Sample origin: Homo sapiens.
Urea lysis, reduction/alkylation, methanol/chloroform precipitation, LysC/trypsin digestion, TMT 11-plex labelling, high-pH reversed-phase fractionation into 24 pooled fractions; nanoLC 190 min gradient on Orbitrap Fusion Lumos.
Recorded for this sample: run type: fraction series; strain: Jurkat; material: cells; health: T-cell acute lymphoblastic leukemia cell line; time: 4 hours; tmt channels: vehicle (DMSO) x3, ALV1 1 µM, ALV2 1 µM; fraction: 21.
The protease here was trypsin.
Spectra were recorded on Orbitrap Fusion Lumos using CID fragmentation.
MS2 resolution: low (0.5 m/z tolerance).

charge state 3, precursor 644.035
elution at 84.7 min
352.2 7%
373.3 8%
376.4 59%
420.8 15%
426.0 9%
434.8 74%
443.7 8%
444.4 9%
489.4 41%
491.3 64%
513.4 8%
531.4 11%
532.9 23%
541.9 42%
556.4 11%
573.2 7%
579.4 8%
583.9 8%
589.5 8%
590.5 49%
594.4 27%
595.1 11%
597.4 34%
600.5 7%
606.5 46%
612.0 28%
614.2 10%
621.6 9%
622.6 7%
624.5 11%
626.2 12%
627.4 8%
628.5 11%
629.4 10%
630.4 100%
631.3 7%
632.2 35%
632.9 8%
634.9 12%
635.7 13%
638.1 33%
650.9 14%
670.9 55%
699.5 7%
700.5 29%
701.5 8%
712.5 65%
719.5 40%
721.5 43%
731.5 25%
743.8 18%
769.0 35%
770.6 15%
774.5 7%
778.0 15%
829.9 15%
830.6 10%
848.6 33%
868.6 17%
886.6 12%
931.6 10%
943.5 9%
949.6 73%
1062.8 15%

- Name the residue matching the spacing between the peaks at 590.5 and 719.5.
  Taking the difference yields 129.0, in agreement with glutamate (E), residue mass 129.0.

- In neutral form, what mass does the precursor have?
  1929.083 Da, the result of (m/z minus 1.00728) times 3.

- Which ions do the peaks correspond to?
  630.4 -> b4+, 434.8 -> b6++, 949.6 -> y6+, 712.5 -> b11-H2O++, 491.3 -> b7++, 376.4 -> y1+, 670.9 -> b10++, 590.5 -> y3+, 606.5 -> b9++, 721.5 -> b11++, 541.9 -> b8++, 489.4 -> y2+, 719.5 -> y4+, 769.0 -> b12-H2O++, 597.4 -> b9-H2O++, 848.6 -> y5+, 638.1 -> p-H2O+++, 731.5 -> b5+, 532.9 -> b8-H2O++, 743.8 -> y11++, 868.6 -> b6+, 1062.8 -> y7+, 778.0 -> b12++, 650.9 -> y9++, 931.6 -> y6-H2O+, 830.6 -> y5-H2O+, 426.0 -> b6-H2O++, 444.4 -> b2+, 600.5 -> y8++, 631.3 -> b4+ iso1, 699.5 -> y10-H2O++

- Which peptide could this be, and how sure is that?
  [TMT6plex]-TLADTHLTEETLK[TMT6plex]
Est. probability: 0.99

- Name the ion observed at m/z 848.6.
  The m/z 848.6 peak is y5+, meaning the last 5 residues (EETLK), charge 1+.

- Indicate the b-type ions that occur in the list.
  b2, b4, b5, b6, b7, b8, b9, b10, b11 and b12.

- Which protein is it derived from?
  Centrosome-associated protein ALMS1 (ALMS1, Q8TCU4), residues 541 to 553.